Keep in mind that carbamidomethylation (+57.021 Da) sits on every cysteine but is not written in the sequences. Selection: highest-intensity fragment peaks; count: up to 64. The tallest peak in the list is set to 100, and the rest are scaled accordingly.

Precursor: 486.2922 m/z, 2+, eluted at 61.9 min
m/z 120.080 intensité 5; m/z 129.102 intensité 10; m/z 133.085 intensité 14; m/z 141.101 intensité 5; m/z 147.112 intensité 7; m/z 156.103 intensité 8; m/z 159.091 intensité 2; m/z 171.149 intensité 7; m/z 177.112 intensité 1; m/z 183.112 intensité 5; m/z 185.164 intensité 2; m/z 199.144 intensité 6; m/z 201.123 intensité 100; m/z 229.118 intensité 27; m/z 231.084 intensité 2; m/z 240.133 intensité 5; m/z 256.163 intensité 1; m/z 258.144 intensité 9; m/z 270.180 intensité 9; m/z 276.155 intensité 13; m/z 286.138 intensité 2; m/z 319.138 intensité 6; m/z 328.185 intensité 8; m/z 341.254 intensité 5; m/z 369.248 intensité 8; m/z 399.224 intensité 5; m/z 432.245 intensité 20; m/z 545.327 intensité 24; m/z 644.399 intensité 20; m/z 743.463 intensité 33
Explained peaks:
y_1	147.112
y_2	276.155
y_4	432.245
y_5	545.327
y_6	644.399
y_7	743.463
b_2	229.118
b_3	328.185
y_1-18	129.102
y_2-18	258.144
a_2	201.123
VV-28 internal	171.149
VV internal	199.144
VLG internal	270.180
GVE internal	286.138
VVLG internal	369.248
LGVE internal	399.224
Possible identities:
1. DIVVLGVEK | 99%
Modified residues: none | Matched intensity: 84% | Backbone bonds with an ion: 6 of 8 | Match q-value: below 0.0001 | From protein: Proteasome subunit alpha type-7 (Psma7, Q9Z2U0) | Species: Mus musculus | Measured neutral mass: 970.570 Da | Residues whose order the peaks leave open: D1-I2, G6-V7

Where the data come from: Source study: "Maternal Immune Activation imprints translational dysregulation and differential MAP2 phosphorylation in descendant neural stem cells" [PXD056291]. Organism of origin: Mus musculus. Recorded for this sample: material: neural stem cell line from fetal forebrain. Enzyme: trypsin. What were the spectra measured on? Q Exactive.